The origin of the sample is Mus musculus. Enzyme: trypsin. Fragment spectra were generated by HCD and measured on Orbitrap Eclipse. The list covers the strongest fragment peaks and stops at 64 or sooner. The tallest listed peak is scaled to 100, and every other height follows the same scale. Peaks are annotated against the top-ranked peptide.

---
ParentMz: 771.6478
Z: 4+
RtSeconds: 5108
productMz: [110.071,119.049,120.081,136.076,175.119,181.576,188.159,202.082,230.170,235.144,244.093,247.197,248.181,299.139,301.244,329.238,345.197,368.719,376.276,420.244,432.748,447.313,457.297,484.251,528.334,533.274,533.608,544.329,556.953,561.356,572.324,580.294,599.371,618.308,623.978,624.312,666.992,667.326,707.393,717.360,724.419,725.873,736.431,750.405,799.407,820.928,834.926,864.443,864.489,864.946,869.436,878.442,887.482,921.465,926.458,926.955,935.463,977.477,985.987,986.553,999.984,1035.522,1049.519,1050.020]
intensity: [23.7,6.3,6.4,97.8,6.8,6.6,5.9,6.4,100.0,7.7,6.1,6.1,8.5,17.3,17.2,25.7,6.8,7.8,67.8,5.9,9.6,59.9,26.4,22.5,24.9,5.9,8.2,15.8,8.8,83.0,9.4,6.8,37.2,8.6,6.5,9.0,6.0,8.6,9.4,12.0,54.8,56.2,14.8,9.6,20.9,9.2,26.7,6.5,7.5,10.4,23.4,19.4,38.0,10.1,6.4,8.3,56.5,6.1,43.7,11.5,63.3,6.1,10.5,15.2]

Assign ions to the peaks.
m/z 376.276: y_1
m/z 447.313: y_2
m/z 561.356: y_3
m/z 724.419: y_4
m/z 887.482: y_5
m/z 986.553: y_6
m/z 329.238: b_1
m/z 457.297: b_2
m/z 528.334: b_3
m/z 599.371: b_4
m/z 736.431: b_5
m/z 368.719: b_5++
m/z 864.489: b_6
m/z 432.748: b_6++
m/z 725.873: b_10++
m/z 484.251: b_10+++
m/z 799.407: b_11++
m/z 533.274: b_11+++
m/z 834.926: b_12++
m/z 556.953: b_12+++
m/z 878.442: b_13++
m/z 935.463: b_14++
m/z 623.978: b_14+++
m/z 999.984: b_15++
m/z 666.992: b_15+++
m/z 1049.519: b_16++
m/z 544.329: y_3-NH3
m/z 707.393: y_4-NH3
m/z 717.360: b_10-NH3++
m/z 869.436: b_13-H2O++
m/z 926.458: b_14-H2O++
m/z 926.955: b_14-NH3++
m/z 301.244: a_1
m/z 202.082: internal-SN
m/z 244.093: internal-NE
m/z 110.071: Imm-H
m/z 120.081: Imm-F
m/z 136.076: Imm-Y
m/z 230.170: tag ion
m/z 533.608: b_11+++ iso1
m/z 624.312: b_14+++ iso1
m/z 667.326: b_15+++ iso1
m/z 1050.020: b_16++ iso1

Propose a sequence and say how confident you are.
(+229.16)-VQAAHQWREDFASNEVVYYNAK(+229.16) (prob. 99%)

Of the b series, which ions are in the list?
b1, b2, b3, b4, b5, b6, b10, b11, b12, b13, b14, b15 and b16.

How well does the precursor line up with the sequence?
By calculation the m/z is 771.6489, which means an error of -1.5 ppm.